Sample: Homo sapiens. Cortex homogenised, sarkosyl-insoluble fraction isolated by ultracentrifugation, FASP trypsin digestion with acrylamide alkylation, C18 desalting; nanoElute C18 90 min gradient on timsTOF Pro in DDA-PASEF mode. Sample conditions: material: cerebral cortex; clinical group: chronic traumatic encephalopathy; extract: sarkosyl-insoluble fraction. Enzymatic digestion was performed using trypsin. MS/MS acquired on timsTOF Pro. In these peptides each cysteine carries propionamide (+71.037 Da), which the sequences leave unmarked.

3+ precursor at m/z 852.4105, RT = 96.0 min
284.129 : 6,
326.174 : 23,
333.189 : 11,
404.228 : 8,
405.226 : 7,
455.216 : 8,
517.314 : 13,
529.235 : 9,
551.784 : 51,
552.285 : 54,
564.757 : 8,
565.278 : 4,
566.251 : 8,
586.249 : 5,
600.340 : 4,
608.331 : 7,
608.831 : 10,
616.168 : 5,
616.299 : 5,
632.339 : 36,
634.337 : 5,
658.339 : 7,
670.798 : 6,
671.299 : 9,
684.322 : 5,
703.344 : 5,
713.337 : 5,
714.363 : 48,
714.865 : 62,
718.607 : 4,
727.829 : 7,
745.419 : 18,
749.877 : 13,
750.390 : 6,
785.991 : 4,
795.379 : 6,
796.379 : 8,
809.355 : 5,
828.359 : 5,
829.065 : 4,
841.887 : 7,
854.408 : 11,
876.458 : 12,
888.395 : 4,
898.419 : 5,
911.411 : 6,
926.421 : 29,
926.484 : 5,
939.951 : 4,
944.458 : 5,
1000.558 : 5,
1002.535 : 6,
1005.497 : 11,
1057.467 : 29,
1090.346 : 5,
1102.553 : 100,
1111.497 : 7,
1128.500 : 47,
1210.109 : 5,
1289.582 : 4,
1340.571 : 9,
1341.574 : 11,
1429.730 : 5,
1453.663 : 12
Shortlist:
1. VANCSLGTATIISENLNNEVM[Oxidation]M[Oxidation]K 60%
Neutral mass: 2554.210 Da
Fragment ions:
284.129 : 6 <?>,
326.174 : 23 <?>,
333.189 : 11 <?>,
404.228 : 8 <?>,
405.226 : 7 <?>,
455.216 : 8 <?>,
517.314 : 13 <?>,
529.235 : 9 <?>,
551.784 : 51 <?>,
552.285 : 54 <?>,
564.757 : 8 <?>,
565.278 : 4 <?>,
566.251 : 8 <?>,
586.249 : 5 <?>,
600.340 : 4 <?>,
608.331 : 7 <?>,
608.831 : 10 <?>,
616.168 : 5 <?>,
616.299 : 5 <?>,
632.339 : 36 <?>,
634.337 : 5 <?>,
658.339 : 7 <?>,
670.798 : 6 <y11++>,
671.299 : 9 <y11++ isotope>,
684.322 : 5 <?>,
703.344 : 5 <?>,
713.337 : 5 <?>,
714.363 : 48 <?>,
714.865 : 62 <?>,
718.607 : 4 <?>,
727.829 : 7 <?>,
745.419 : 18 <?>,
749.877 : 13 <?>,
750.390 : 6 <?>,
785.991 : 4 <?>,
795.379 : 6 <?>,
796.379 : 8 <?>,
809.355 : 5 <?>,
828.359 : 5 <?>,
829.065 : 4 <?>,
841.887 : 7 <?>,
854.408 : 11 <?>,
876.458 : 12 <?>,
888.395 : 4 <?>,
898.419 : 5 <?>,
911.411 : 6 <?>,
926.421 : 29 <?>,
926.484 : 5 <?>,
939.951 : 4 <y17-H2O++>,
944.458 : 5 <?>,
1000.558 : 5 <?>,
1002.535 : 6 <?>,
1005.497 : 11 <y18++>,
1057.467 : 29 <?>,
1090.346 : 5 <?>,
1102.553 : 100 <b11>,
1111.497 : 7 <?>,
1128.500 : 47 <?>,
1210.109 : 5 <?>,
1289.582 : 4 <?>,
1340.571 : 9 <y11>,
1341.574 : 11 <y11 isotope>,
1429.730 : 5 <?>,
1453.663 : 12 <y12>